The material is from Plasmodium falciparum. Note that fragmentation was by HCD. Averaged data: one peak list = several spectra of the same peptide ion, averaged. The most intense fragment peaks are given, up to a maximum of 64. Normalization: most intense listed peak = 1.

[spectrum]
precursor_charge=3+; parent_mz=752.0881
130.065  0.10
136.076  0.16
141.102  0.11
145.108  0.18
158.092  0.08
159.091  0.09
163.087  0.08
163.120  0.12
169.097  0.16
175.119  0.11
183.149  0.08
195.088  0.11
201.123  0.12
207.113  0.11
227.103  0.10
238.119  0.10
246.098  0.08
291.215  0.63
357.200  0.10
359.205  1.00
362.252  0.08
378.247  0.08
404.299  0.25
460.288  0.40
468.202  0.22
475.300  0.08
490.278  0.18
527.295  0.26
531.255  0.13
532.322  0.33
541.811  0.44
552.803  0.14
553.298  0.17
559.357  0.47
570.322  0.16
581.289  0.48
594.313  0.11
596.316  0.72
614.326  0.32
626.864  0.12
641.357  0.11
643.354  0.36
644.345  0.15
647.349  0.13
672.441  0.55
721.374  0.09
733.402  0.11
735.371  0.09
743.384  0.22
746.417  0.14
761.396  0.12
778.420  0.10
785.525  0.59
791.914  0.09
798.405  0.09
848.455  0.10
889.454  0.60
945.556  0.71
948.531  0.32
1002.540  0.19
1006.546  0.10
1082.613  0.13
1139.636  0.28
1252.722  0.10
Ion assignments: [(175.119, "y1 +R"), (460.288, "y4 +TLA"), (559.357, "y5 +V"), (672.441, "y6 +L"), (785.525, "y7 +L"), (945.556, "y8 +C[+57.0215]"), (1082.613, "y9 +H"), (541.811, "y9 2+"), (1139.636, "y10 +G"), (570.322, "y10 2+"), (1252.722, "y11 +L"), (626.864, "y11 2+"), (359.205, "b2 +[+144.1021]-VD"), (527.295, "b4 +PA"), (614.326, "b5 +S"), (761.396, "b6 +F"), (889.454, "b7 +Q"), (1002.540, "b8 +L"), (735.371, "b12 2+"), (791.914, "b13 2+ +L"), (848.455, "b14 2+ +L"), (158.092, "y1-NH3"), (596.316, "b5-H2O"), (743.384, "b6-H2O"), (733.402, "a6"), (746.417, "prec-NH3 3+"), (141.102, "int. PA-CO"), (169.097, "int. PA"), (195.088, "int. GH"), (201.123, "int. VT"), (468.202, "int. LGHC[+57.0215]"), (531.255, "int. PASFQ"), (644.345, "int. PASFQL"), (145.108, "intact tag")]
Potential peptides:
1. [+144.1021]-VDPASFQLLGHC[+57.0215]LLVTLAR [confident, 99%]
Mods: an iTRAQ 4-plex tag on the N-terminus and carbamidomethylation on C12
Matched intensity: 65%
Residues the ladder does not order: V1-D2, P3-A4, T16-A18